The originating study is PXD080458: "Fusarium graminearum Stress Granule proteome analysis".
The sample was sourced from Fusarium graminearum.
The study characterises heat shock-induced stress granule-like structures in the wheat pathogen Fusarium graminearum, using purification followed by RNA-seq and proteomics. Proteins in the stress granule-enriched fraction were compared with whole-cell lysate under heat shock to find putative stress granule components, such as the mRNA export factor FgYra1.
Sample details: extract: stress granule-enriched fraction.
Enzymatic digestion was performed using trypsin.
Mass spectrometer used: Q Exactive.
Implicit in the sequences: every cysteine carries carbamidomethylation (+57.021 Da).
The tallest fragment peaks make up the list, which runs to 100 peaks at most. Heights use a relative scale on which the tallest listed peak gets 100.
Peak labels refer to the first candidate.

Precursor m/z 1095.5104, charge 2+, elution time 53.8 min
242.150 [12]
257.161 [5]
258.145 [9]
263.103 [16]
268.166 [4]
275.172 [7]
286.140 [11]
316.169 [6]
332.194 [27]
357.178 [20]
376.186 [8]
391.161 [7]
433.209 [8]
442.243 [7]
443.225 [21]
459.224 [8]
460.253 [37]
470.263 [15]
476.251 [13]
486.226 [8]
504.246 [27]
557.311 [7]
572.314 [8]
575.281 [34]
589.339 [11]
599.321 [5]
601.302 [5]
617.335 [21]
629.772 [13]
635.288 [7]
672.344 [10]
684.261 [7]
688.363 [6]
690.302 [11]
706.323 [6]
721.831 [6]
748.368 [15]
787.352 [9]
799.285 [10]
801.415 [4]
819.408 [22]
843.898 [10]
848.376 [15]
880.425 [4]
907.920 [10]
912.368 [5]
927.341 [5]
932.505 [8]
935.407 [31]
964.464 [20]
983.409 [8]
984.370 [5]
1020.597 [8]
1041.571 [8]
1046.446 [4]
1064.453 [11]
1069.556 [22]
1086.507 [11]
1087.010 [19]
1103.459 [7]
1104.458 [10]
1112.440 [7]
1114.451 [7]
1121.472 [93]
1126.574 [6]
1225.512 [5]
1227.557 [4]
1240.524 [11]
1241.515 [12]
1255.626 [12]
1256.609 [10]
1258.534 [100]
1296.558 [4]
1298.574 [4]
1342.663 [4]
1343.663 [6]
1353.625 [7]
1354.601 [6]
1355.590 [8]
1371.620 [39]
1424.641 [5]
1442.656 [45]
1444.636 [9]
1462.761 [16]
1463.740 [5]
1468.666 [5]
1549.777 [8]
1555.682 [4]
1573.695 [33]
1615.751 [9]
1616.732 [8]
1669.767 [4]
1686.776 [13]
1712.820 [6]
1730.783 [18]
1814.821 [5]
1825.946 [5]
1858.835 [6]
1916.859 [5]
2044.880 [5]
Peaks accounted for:
y2	275.17
y3	332.19
y4	460.25
y5	575.28
y6	690.30
y8	848.38
y9	935.41
y10	1064.45
y11	1121.47
y12	1258.53
y12²⁺	629.77
y13	1371.62
y14	1442.66
y14²⁺	721.83
y15	1573.70
y15²⁺	787.35
y16	1686.78
y16²⁺	843.90
y18	1814.82
y18²⁺	907.92
y19²⁺	964.46
b2	263.10
b3	376.19
b4	433.21
b5	504.25
b6	617.34
b7	748.37
b8	819.41
b10	1069.56
b11	1126.57
b12	1255.63
b13	1342.66
b16	1615.75
b17	1730.78
b18	1858.84
y2-H2O	257.16
y2-NH3	258.15
y4-H2O	442.24
y4-NH3	443.23
y10-H2O	1046.45
y11-H2O	1103.46
y11-NH3	1104.46
y12-H2O	1240.52
y12-NH3	1241.52
y13-NH3	1354.60
y14-H2O	1424.64
y15-H2O	1555.68
y16-NH3	1669.77
b6-H2O	599.32
a5	476.25
a6	589.34
precursor-H2O²⁺	1086.51
precursor-NH3²⁺	1087.01
LGA internal	242.15
DLG internal	286.14
ALM internal	316.17
DLGA internal	357.18
b13+i	1343.66
Leading candidate: FDLGALMALHGESGTDDQGQK
Assignment confidence: very strong, 99%
Modifications: none
Chemical formula: C92H144N26O34S
Theoretical neutral mass: 2189.0059 Da
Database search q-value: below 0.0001
From protein: Small ribosomal subunit protein eS1 (RPS1, A0A2H3HJP7)
Location: 223-243
Taxon: Gibberella zeae
Order not fixed by the main ion series: F1-D2, G14-T15, Q20-K21